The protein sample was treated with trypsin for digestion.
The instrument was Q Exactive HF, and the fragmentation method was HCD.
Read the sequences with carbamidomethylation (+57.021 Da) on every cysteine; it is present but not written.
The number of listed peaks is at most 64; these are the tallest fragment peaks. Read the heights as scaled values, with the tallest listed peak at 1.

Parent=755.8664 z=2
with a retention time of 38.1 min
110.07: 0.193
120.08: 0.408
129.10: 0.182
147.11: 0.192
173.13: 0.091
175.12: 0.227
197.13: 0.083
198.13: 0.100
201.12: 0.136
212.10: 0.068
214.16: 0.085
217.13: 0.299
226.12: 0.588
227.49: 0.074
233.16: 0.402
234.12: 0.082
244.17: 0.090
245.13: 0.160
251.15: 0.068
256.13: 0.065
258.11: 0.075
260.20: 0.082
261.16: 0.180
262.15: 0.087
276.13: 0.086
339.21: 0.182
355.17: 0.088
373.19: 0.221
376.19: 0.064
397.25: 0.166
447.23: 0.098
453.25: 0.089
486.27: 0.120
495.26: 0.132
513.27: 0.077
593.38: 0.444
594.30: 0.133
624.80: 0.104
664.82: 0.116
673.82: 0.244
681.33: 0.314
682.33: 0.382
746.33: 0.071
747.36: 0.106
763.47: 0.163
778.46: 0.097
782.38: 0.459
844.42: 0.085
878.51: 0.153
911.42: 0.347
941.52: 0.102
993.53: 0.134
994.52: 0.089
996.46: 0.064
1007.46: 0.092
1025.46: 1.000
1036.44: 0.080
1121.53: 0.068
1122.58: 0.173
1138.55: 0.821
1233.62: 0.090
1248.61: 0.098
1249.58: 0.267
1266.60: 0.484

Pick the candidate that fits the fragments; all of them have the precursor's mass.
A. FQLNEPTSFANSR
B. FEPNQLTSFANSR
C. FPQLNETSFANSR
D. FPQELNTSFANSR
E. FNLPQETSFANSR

C. Matches among the b and y ions: 10 for A, 9 for B, 15 for C, 13 for D and 10 for E.

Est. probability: 99%
Peak labels:
175.12,y1
376.19,y3
447.23,y4
594.30,y5
681.33,y6
782.38,y7
911.42,y8
1025.46,y9
1138.55,y10
1266.60,y11
682.33,y12++
245.13,b2
373.19,b3
486.27,b4
1249.58,b11
1007.46,y9-H2O
1121.53,y10-NH3
624.80,y11-H2O++
673.82,y12-NH3++
355.17,b3-H2O
217.13,a2
198.13,int. PQ-CO
226.12,int. PQ
120.08,F immonium